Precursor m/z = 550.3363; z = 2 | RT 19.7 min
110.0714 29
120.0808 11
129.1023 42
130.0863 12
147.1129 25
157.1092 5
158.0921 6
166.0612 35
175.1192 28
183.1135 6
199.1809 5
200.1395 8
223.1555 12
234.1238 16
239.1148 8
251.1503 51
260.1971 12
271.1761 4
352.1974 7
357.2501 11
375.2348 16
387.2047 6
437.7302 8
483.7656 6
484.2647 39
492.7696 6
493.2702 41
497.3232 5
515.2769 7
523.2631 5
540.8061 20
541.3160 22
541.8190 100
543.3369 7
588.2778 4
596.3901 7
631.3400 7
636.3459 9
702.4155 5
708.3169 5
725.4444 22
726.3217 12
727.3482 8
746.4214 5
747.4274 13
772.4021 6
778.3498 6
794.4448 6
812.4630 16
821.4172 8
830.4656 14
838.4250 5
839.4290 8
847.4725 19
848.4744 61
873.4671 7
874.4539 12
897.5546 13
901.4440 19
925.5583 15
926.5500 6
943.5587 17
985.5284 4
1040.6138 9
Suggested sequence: RLQVVESLR, probability 99%
Elemental formula: C47H86N16O14 | Monoisotopic mass: 1098.6509 Da | Mass error: +6.5 ppm | Share of listed intensity explained: 26% | Bonds covered: 8 of 8 | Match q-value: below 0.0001 | From protein: DNA-directed RNA polymerase subunit beta' (rpoC, F0RA29) | Location: 233-241 | Taxon: Cellulophaga lytica | Measured neutral mass: 1098.658 Da | Order taken from the database: none
Ion assignments:
110.0714 29 ?
120.0808 11 ?
129.1023 42 ?
130.0863 12 ?
147.1129 25 ?
157.1092 5 y(1)-18
158.0921 6 y(1)-17
166.0612 35 ?
175.1192 28 y(1)
183.1135 6 ?
199.1809 5 ?
200.1395 8 ?
223.1555 12 ?
234.1238 16 ?
239.1148 8 ?
251.1503 51 ?
260.1971 12 ?
271.1761 4 y(2)-17
352.1974 7 ?
357.2501 11 ?
375.2348 16 y(3)
387.2047 6 ?
437.7302 8 ?
483.7656 6 ?
484.2647 39 ?
492.7696 6 ?
493.2702 41 ?
497.3232 5 b(4)
515.2769 7 ?
523.2631 5 ?
540.8061 20 ?
541.3160 22 ?
541.8190 100 precursor-17^2
543.3369 7 ?
588.2778 4 ?
596.3901 7 b(5)
631.3400 7 ?
636.3459 9 ?
702.4155 5 y(6)
708.3169 5 ?
725.4444 22 ?
726.3217 12 ?
727.3482 8 ?
746.4214 5 ?
747.4274 13 ?
772.4021 6 ?
778.3498 6 ?
794.4448 6 b(7)-18
812.4630 16 b(7)
821.4172 8 ?
830.4656 14 y(7)
838.4250 5 ?
839.4290 8 ?
847.4725 19 ?
848.4744 61 ?
873.4671 7 ?
874.4539 12 ?
897.5546 13 a(8)
901.4440 19 ?
925.5583 15 b(8)
926.5500 6 ?
943.5587 17 y(8)
985.5284 4 ?
1040.6138 9 ?
Apparently also in the isolation window: IHTMNQLLK/2 at m/z 549.31, with y(1) 147.11, b(2) 251.15, y(2) 260.20, b(3) 352.20, y(6) 746.42, b(7) 838.43, y(7) 847.47

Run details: Species in the dataset: Cellulophaga lytica and Pseudosulfitobacter pseudonitzschiae. The sample: material: cells from agar colonies; medium: RMAR agar (1.2% agar). The digesting enzyme was trypsin. Instrument: Orbitrap Exploris 480 (fragmentation by HCD).